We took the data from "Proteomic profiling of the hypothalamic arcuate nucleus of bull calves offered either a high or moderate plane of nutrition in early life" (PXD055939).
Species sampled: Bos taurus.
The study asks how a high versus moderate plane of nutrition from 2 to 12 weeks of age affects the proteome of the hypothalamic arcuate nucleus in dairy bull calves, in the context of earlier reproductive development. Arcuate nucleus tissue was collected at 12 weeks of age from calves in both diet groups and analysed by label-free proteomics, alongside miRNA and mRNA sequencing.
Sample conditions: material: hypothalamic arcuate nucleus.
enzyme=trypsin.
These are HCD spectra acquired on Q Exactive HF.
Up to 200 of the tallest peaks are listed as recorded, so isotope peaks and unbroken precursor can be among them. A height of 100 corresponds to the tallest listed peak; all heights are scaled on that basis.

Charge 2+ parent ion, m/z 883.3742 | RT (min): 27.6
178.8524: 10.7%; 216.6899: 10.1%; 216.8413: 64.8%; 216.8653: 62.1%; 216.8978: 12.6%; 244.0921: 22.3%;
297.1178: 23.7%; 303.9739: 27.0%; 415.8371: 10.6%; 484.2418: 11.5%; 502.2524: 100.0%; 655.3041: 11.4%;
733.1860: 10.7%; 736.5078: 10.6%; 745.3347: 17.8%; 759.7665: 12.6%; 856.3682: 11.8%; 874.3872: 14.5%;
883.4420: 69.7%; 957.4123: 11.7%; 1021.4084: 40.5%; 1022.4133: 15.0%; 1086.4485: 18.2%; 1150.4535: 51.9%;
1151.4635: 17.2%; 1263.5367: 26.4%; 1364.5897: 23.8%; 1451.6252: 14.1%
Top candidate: ENASTLEM[+15.9949]ENEPEEK
Posterior probability: 0.99
Other possibilities: n/a
PTMs: oxidation on M8
Chemical formula: C70H112N18O33S
Calculated monoisotopic mass: 1764.7360 Da
Error: -1.2 ppm
Backbone bonds with an ion: 9 of 14
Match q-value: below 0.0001
Measured neutral mass: 1764.734 Da
Residues the ladder does not order: E1-N2, N10-E11, P12-K15
Marked peaks: 502.25 -> y4, 1150.45 -> y9, 1021.41 -> b9, 1263.54 -> y10, 1364.59 -> y11, 297.12 -> b3-H2O, 244.09 -> b2, 745.33 -> b7, 1151.46 -> y9 iso1, 1022.41 -> b9 iso1, 874.39 -> y7, 1451.63 -> y12, 856.37 -> y7-H2O, 957.41 -> y8-CH4SO, 484.24 -> y4-H2O